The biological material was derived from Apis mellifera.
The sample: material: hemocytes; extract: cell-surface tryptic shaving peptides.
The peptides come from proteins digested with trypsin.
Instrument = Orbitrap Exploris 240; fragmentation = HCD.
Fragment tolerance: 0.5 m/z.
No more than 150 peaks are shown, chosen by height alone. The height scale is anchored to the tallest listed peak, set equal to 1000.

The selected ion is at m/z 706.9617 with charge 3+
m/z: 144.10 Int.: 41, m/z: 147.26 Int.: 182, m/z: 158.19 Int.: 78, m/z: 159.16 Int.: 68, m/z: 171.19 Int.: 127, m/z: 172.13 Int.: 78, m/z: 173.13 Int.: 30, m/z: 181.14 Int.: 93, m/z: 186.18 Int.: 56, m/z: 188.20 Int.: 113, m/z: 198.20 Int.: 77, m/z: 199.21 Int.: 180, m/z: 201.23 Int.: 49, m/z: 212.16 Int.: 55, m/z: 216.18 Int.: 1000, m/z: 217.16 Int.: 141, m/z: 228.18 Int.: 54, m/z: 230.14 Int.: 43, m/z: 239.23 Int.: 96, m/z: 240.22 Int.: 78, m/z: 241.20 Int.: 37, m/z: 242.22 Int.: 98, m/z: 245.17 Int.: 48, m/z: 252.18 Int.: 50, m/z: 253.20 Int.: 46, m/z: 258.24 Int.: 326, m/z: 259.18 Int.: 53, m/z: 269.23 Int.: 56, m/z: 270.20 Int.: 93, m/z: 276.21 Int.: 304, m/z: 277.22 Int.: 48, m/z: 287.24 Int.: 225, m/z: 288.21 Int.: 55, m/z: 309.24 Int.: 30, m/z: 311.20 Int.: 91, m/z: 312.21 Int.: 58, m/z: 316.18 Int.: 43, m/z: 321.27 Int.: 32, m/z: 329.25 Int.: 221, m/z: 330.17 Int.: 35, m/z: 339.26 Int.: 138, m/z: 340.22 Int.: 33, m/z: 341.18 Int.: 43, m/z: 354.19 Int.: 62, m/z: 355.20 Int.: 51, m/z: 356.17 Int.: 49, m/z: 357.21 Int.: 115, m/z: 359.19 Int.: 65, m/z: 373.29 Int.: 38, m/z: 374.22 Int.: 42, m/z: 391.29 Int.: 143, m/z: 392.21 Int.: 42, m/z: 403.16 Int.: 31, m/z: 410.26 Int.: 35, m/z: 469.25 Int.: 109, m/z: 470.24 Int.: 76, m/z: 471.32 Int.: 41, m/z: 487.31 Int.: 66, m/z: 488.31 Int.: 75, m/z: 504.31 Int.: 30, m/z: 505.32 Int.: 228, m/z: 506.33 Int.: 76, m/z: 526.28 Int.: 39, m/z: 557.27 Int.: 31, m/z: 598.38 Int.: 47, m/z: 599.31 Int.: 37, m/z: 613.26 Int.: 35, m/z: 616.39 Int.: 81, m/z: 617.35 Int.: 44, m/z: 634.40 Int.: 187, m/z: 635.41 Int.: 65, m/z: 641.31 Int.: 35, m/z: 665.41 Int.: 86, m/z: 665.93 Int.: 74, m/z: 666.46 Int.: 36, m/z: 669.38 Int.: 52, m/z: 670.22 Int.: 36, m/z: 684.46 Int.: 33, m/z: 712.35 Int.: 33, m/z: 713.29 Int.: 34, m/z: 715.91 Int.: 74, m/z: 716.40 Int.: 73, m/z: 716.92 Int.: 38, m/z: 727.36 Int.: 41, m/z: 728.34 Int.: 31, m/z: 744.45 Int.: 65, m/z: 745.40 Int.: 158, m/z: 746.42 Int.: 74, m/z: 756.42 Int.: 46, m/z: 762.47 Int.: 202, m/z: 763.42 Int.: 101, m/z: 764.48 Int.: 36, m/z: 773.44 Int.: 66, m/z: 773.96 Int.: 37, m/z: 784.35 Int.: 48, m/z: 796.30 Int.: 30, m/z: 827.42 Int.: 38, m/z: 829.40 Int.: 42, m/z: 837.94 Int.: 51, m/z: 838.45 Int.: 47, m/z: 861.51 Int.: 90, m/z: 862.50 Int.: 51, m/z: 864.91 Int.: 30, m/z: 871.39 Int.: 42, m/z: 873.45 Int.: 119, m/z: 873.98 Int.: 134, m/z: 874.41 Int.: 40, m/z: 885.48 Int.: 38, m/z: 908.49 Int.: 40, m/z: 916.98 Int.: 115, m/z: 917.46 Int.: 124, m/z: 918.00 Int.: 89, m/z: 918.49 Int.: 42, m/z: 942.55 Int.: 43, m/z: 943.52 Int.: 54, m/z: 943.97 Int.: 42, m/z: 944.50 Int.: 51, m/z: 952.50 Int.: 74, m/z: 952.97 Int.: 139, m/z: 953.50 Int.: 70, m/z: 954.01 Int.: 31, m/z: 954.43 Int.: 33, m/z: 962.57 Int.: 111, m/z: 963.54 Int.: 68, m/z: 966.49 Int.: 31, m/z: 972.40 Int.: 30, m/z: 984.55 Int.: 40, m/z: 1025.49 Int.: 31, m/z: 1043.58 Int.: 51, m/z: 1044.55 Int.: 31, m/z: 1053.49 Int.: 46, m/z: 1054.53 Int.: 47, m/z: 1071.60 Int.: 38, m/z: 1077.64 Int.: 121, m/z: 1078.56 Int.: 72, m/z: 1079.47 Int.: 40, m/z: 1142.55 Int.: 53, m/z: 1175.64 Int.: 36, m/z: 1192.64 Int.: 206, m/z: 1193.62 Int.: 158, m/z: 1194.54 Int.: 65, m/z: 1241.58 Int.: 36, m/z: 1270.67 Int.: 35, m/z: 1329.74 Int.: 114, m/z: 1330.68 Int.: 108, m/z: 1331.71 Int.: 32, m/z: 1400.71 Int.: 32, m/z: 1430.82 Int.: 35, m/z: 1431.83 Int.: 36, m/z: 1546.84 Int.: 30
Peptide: TNASAEDTHDDTVQENDEK (99%)
Modified residues: none | Calculated mass: 2117.8621 Da | Precursor mass error: +0.5 ppm | Share of listed intensity explained: 51% | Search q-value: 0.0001 | Protein: Heterogeneous nuclear ribonucleoprotein U-like protein 1 (408497, A0A7M7R5A5) | Residues: 50-68 | Organism: Apis mellifera | Order not fixed by the main ion series: T1-N2, E6-D7
What each peak is: 147.26 [y1], 276.21 [y2], 391.29 [y3], 505.32 [y4], 634.40 [y5], 762.47 [y6], 861.51 [y7], 962.57 [y8], 1077.64 [y9], 1192.64 [y10], 1329.74 [y11], 665.41 [y11(2+)], 1430.82 [y12], 715.91 [y12(2+)], 837.94 [y14(2+)], 873.45 [y15(2+)], 916.98 [y16(2+)], 952.50 [y17(2+)], 216.18 [b2], 287.24 [b3], 258.24 [y2-H2O], 373.29 [y3-H2O], 487.31 [y4-H2O], 488.31 [y4-NH3], 616.39 [y5-H2O], 744.45 [y6-H2O], 745.40 [y6-NH3], 198.20 [b2-H2O], 199.21 [b2-NH3], 269.23 [b3-H2O], 270.20 [b3-NH3], 357.21 [b4-NH3], 188.20 [a2], 392.21 [y3 iso1], 506.33 [y4 iso1], 635.41 [y5 iso1], 746.42 [y6-NH3 iso1], 763.42 [y6 iso1], 862.50 [y7 iso1], 963.54 [y8 iso1], 1078.56 [y9 iso1], 1193.62 [y10 iso1], 1330.68 [y11 iso1], 1431.83 [y12 iso1]